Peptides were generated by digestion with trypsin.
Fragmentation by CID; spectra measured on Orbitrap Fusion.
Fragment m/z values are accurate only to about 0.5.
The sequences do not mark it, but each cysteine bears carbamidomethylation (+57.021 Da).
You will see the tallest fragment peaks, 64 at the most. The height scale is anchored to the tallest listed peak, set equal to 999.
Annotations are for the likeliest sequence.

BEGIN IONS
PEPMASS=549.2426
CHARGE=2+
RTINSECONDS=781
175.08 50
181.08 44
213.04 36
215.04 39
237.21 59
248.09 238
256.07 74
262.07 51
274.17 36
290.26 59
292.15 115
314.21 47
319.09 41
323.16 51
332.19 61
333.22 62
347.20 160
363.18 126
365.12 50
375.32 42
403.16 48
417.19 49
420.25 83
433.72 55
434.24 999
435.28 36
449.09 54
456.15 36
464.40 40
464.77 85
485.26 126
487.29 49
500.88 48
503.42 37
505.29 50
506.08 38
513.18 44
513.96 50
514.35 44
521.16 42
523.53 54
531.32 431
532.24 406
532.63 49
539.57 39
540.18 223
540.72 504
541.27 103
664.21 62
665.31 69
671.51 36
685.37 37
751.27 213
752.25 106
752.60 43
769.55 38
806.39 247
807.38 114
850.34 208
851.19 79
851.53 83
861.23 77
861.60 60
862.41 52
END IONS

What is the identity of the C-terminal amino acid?
Arginine, i.e. R.

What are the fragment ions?
175.08 = y1 +R; 375.32 = y3 +EA; 664.21 = y6 +SDS; 806.39 = y8 +AA; 292.15 = b2 +YQ; 363.18 = b3 +A; 434.24 = b4 +A; 521.16 = b5 +S; 274.17 = b2-H2O; 417.19 = b4-NH3; 540.72 = precursor-H2O 2+; 435.28 = b4 13C; 807.38 = y8 13C

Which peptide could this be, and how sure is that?
YQAASDSEAR
Estimated confidence: fairly high, 90%

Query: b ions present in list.
b2, b3, b4 and b5.

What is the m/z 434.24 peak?
m/z 434.24 is due to b4, that is, the first 4 residues (YQAA), charge 1+.

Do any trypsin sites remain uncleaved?
No missed cleavages.